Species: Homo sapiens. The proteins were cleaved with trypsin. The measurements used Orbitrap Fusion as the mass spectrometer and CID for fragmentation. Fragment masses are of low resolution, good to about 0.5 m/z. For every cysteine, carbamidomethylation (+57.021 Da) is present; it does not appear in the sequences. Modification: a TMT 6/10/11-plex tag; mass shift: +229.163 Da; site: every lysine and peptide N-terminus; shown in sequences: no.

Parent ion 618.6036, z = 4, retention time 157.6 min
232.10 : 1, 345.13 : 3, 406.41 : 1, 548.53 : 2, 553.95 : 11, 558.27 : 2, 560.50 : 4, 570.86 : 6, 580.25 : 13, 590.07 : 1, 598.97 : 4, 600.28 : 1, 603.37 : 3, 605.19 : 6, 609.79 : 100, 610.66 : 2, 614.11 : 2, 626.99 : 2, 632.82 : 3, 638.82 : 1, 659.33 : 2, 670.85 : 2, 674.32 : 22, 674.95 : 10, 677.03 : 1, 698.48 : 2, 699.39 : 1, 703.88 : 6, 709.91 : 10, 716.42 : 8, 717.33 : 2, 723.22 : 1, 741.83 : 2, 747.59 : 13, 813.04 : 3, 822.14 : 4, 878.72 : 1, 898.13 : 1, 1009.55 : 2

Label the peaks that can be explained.
m/z 345.13: y3
m/z 553.95: y11-H2O++
m/z 560.50: b8++
m/z 614.11: p-H2O++++
m/z 674.32: b10++
m/z 698.48: y7-H2O
m/z 716.42: y7
m/z 717.33: y7 isotope
m/z 813.04: b13-H2O++
m/z 822.14: b13++
m/z 1009.55: y10-H2O

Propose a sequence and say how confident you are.
#1 LLIQVGHEPMPPTLGTNVLGR, high